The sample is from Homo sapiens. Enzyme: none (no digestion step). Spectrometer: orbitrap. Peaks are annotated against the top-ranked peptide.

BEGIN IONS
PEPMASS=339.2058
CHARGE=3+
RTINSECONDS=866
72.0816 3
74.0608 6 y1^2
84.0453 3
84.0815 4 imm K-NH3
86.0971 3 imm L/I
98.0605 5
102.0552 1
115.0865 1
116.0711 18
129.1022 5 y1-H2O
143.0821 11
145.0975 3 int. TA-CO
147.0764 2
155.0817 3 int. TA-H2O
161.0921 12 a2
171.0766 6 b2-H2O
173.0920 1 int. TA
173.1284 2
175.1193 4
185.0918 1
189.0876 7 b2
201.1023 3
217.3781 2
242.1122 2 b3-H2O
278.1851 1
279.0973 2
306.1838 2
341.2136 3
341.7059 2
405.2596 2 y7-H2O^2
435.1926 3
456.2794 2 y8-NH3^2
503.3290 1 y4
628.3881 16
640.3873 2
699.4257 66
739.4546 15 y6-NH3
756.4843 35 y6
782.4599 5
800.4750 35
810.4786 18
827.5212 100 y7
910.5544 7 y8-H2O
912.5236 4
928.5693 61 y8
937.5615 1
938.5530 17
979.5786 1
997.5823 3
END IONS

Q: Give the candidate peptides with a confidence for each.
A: STAPRSLRK
Conf.: near certain, 99%

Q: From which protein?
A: Origin recognition complex subunit 2 (ORC2, Q13416), residues 160 to 168.

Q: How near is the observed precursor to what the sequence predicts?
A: m/z (calc) = 339.2051; error = +2.1 ppm.

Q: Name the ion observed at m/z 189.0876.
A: The ion b2 accounts for m/z 189.0876: the first 2 residues (ST), charge 1+.